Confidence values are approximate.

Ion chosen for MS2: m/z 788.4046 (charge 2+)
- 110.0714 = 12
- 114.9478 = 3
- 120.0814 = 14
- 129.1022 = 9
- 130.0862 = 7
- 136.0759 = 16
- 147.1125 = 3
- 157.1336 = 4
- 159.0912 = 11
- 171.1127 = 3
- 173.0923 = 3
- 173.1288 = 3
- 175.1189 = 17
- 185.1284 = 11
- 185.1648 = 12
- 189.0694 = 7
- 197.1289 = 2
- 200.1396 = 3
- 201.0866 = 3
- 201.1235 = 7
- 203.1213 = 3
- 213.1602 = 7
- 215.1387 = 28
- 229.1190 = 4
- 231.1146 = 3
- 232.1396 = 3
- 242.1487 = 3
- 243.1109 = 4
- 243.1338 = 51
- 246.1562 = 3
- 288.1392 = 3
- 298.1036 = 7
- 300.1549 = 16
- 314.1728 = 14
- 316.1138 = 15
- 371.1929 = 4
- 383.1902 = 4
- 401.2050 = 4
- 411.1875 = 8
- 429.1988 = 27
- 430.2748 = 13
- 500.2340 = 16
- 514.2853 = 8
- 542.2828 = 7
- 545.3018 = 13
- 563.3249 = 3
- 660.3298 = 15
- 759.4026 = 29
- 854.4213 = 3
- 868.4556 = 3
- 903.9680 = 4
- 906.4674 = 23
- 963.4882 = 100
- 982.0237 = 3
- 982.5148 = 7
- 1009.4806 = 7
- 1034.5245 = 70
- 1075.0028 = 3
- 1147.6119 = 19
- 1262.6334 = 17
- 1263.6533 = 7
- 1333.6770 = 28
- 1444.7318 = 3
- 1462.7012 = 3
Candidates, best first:
1. IEADLAGFVDDLAAR 99%
Modified residues: none; Formula: C69H110N18O24; Calculated mass: 1574.7940 Da; Intensity explained: 77%; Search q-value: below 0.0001; Taxon: Paracoccus denitrificans; Order not shown by the fragments: L12-A13
Annotated peaks:
- 110.0714 = 12 none
- 114.9478 = 3 none
- 120.0814 = 14 imm(F)
- 129.1022 = 9 none
- 130.0862 = 7 none
- 136.0759 = 16 none
- 147.1125 = 3 none
- 157.1336 = 4 internal LA-CO
- 159.0912 = 11 none
- 171.1127 = 3 none
- 173.0923 = 3 internal EA-CO
- 173.1288 = 3 none
- 175.1189 = 17 y1
- 185.1284 = 11 internal LA
- 185.1648 = 12 none
- 189.0694 = 7 none
- 197.1289 = 2 none
- 200.1396 = 3 none
- 201.0866 = 3 internal EA
- 201.1235 = 7 internal DL-CO
- 203.1213 = 3 none
- 213.1602 = 7 none
- 215.1387 = 28 a2
- 229.1190 = 4 internal DL
- 231.1146 = 3 none
- 232.1396 = 3 none
- 242.1487 = 3 internal LAG
- 243.1109 = 4 none
- 243.1338 = 51 b2
- 246.1562 = 3 y2
- 288.1392 = 3 none
- 298.1036 = 7 internal EAD-H2O
- 300.1549 = 16 internal ADL
- 314.1728 = 14 b3
- 316.1138 = 15 internal EAD
- 371.1929 = 4 y7-H2O²⁺
- 383.1902 = 4 none
- 401.2050 = 4 a4
- 411.1875 = 8 b4-H2O
- 429.1988 = 27 b4
- 430.2748 = 13 y4
- 500.2340 = 16 none
- 514.2853 = 8 a5
- 542.2828 = 7 b5
- 545.3018 = 13 y5
- 563.3249 = 3 none
- 660.3298 = 15 y6
- 759.4026 = 29 y7
- 854.4213 = 3 none
- 868.4556 = 3 none
- 903.9680 = 4 none
- 906.4674 = 23 y8
- 963.4882 = 100 y9
- 982.0237 = 3 none
- 982.5148 = 7 none
- 1009.4806 = 7 none
- 1034.5245 = 70 y10
- 1075.0028 = 3 none
- 1147.6119 = 19 y11
- 1262.6334 = 17 y12
- 1263.6533 = 7 none
- 1333.6770 = 28 y13
- 1444.7318 = 3 none
- 1462.7012 = 3 y14

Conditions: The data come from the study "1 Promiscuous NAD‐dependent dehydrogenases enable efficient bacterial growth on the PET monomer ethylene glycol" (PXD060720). The sample originates from Paracoccus denitrificans SD1. The sample: material: cells. For digestion, trypsin was used. Precursors were fragmented using HCD; instrument: Orbitrap Exploris 480.